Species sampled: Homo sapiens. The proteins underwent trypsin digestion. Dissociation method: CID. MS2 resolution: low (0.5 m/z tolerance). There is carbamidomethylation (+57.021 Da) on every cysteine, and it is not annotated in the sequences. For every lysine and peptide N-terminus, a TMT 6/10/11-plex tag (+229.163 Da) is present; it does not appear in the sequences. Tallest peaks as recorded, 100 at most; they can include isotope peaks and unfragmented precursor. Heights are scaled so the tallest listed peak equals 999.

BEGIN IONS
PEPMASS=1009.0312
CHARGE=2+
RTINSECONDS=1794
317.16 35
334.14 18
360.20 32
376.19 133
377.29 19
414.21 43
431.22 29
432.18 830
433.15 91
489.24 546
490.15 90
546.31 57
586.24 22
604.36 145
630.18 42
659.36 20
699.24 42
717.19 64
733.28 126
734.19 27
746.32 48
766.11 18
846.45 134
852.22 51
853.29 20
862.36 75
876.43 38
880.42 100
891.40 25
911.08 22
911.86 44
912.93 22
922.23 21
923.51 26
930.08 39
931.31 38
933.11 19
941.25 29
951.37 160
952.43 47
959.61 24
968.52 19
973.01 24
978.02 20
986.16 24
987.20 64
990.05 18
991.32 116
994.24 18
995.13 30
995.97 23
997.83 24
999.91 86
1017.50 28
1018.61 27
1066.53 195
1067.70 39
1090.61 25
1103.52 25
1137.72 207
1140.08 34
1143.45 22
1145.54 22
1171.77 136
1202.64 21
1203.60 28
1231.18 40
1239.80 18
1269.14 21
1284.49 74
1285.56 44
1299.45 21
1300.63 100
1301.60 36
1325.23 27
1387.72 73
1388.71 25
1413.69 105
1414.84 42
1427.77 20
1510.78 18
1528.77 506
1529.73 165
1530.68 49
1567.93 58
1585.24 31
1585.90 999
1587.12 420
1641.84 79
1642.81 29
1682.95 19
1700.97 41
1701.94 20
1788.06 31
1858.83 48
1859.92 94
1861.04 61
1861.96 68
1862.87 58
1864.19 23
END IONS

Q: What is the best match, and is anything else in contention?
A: SDPTSYAGYIEDLK, very high

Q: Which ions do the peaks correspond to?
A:
1585.90,y12
432.18,b2
489.24,y2
1528.77,b12
1137.72,y8
1066.53,y7
1529.73,b12 13C
951.37,b7
604.36,y3
1171.77,b9
846.45,y5
376.19,y1
733.28,y4
991.32,y6-18 or b8-17
1413.69,b11
880.42,b6
1300.63,y9
433.15,b2 13C
490.15,y2 13C
999.91,precursor-18^2+
1641.84,b13
862.36,b6-18
1284.49,b10
1387.72,y10
717.19,b5
952.43,b7 13C
1285.56,b10 13C
414.21,b2-18
699.24,b5-18
630.18,b4
1414.84,b11 13C
1700.97,y13
1067.70,y7 13C
1301.60,y9 13C
317.16,b1
1642.81,b13 13C
734.19,y4 13C
1388.71,y10 13C
586.24,y3-18
1701.94,y13 13C
377.29,y1 13C

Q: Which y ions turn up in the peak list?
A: y1, y2, y3, y4, y5, y7, y8, y9, y10, y12 and y13.